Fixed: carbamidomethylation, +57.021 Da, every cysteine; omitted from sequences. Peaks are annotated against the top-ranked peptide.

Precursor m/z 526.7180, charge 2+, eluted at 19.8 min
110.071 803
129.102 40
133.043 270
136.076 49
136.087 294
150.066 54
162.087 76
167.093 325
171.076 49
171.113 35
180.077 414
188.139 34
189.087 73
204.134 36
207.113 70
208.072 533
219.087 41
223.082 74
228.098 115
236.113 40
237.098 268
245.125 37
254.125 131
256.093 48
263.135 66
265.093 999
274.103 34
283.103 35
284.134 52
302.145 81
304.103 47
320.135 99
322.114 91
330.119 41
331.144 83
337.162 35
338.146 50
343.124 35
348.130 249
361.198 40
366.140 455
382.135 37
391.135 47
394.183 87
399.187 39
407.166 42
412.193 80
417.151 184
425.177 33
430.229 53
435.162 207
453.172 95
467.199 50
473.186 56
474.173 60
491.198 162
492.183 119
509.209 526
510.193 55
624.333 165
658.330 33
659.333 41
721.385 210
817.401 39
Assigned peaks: no assignments
Peptide candidates: unassigned

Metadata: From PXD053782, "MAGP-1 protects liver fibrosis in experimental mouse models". The sample was obtained from Mus musculus. The sample: material: liver extracellular matrix scaffold; genotype: wild type (Mfap2+/+ littermate); treatment: carbon tetrachloride (CCl4) injection; time: 8 weeks of CCl4; extract: decellularized insoluble matrix, in-solution digest. The proteins had been digested by trypsin. These are HCD spectra acquired on LTQ Orbitrap Elite.